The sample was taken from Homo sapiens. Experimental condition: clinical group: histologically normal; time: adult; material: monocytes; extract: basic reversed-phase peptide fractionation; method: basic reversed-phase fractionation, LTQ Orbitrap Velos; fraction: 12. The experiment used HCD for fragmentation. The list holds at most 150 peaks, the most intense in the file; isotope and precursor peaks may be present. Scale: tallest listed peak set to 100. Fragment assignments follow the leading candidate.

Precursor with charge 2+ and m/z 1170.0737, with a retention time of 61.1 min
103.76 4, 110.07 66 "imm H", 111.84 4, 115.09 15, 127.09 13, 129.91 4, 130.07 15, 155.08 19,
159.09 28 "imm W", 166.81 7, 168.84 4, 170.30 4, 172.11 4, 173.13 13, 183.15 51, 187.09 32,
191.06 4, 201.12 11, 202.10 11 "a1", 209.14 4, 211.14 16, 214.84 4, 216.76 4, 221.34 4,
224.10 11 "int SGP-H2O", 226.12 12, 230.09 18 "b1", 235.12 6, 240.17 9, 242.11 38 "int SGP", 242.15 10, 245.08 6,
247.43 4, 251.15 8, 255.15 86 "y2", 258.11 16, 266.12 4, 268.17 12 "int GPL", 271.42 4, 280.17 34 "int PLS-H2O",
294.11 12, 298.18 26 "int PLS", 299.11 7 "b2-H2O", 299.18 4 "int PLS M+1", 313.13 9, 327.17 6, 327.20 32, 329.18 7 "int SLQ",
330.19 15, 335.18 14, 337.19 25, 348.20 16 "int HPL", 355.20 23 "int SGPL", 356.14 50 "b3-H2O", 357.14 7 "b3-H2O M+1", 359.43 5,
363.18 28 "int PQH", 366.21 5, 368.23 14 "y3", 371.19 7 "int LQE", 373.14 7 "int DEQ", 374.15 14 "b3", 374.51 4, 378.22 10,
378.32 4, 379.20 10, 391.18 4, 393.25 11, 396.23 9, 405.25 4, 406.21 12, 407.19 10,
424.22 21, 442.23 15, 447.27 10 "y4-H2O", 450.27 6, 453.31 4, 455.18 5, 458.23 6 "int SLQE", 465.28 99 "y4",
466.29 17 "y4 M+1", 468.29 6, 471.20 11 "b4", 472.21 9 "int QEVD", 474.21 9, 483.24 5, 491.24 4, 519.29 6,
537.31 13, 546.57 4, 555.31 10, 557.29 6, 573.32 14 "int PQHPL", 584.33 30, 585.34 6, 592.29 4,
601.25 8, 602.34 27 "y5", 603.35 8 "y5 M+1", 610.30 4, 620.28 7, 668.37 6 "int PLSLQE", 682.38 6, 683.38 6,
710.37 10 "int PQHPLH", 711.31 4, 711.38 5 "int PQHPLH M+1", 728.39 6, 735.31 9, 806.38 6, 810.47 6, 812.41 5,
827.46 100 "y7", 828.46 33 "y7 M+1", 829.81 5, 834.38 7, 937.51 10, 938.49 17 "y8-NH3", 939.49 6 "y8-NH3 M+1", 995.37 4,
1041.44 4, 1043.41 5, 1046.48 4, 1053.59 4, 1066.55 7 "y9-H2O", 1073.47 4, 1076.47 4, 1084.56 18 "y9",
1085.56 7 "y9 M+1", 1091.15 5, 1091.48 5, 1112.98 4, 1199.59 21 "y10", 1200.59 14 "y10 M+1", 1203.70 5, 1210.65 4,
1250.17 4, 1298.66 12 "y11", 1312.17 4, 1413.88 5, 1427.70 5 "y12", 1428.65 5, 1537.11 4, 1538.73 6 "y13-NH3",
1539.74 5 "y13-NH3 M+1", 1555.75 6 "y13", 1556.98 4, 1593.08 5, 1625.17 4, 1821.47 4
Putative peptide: (+43.01)-WSGPLSLQEVDEQPQHPLHV (0.99)
Modifications: carbamylation on the N-terminus
Calculated mass: 2338.1342 Da
Precursor error: -0.6 ppm
Matched intensity: 54%
Protein: Phosphatidylethanolamine-binding protein 1 (PEBP1, P30086)
Taxon: Homo sapiens
Neutral mass: 2338.133 Da
Stretches of unproven order: S2-G3, L5-L7, E12-Q13, P14-Q15, H19-V20